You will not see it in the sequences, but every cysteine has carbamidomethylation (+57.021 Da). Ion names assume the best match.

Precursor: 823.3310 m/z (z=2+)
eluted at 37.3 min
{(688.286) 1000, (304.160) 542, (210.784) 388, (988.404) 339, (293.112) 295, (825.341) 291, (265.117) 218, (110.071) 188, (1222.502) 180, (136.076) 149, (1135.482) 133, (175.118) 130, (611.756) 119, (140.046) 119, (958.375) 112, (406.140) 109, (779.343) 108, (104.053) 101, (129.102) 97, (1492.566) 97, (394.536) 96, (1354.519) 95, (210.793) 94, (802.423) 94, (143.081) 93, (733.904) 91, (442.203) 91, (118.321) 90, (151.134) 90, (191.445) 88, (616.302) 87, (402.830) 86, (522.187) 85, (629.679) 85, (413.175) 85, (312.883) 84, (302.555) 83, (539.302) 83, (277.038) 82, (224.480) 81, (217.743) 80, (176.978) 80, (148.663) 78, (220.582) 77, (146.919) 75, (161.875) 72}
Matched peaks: 104.053 = Imm-M | 110.071 = Imm-H | 136.076 = Imm-Y | 175.118 = y1 | 265.117 = a2 | 293.112 = b2 | 304.160 = y2 | 406.140 = b3-H2O | 413.175 = y7++ | 611.756 = y10++ | 688.286 = y6 | 825.341 = y7 | 958.375 = b7 | 988.404 = y8 | 1135.482 = y9 | 1222.502 = y10
Candidate: EYMSFYHPGDDER (high)
Modifications: none; Chemical formula: C72H96N18O25S; Theoretical neutral mass: 1644.6515 Da; Backbone bonds with an ion: 8 of 12; Measured neutral mass: 1644.647 Da; Residues whose order the peaks leave open: E1-Y2, P8-D11

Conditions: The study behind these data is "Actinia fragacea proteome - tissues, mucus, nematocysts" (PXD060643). The origin of the sample is Actinia fragacea. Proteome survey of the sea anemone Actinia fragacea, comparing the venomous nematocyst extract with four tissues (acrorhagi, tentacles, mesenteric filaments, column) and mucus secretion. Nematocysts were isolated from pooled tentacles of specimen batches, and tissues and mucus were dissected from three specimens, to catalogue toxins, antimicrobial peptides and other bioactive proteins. Sample details: extract: SDT buffer protein extract, trypsin digest. Peptides were produced with trypsin as the protease. The experiment used Q Exactive HF as its mass spectrometer.